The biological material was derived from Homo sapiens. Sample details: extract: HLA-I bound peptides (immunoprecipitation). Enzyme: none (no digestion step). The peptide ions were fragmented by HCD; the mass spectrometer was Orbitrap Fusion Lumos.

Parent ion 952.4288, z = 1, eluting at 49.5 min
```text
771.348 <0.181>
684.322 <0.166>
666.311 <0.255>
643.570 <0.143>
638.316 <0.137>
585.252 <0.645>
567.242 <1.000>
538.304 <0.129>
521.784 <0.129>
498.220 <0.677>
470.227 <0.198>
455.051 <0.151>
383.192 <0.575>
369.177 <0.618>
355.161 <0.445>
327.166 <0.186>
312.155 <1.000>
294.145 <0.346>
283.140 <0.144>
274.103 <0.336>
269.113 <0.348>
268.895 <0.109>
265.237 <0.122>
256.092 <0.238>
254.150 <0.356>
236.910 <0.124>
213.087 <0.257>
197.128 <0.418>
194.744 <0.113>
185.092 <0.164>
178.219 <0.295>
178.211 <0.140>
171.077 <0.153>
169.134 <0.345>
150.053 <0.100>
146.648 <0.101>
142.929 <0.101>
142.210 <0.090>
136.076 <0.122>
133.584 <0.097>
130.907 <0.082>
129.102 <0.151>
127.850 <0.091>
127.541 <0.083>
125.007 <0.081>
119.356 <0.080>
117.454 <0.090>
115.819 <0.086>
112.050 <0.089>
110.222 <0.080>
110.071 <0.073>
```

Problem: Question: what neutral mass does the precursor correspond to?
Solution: Applying (m/z − 1.00728) × 1 yields 951.422 Da.

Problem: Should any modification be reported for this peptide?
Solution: None to report.

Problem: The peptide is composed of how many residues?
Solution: The peptide has 9 residues.

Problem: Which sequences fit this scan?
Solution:
  DPVGESVSY	almost certain

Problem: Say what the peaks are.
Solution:
imm. Y	136.076
int(PV-CO)	169.134
a(2)	185.092
int(PV)	197.128
b(2)	213.087
int(PVG)	254.150
int(GES-H2O)	256.092
y(2)	269.113
int(GES)	274.103
b(3)	312.155
b(4)	369.177
int(PVGE)	383.192
a(5)	470.227
b(5)	498.220
b(6)-H2O	567.242
b(6)	585.252
b(7)-H2O	666.311
b(7)	684.322
b(8)	771.348

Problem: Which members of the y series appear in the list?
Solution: y2.

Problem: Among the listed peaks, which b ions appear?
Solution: b2, b3, b4, b5, b6, b7 and b8.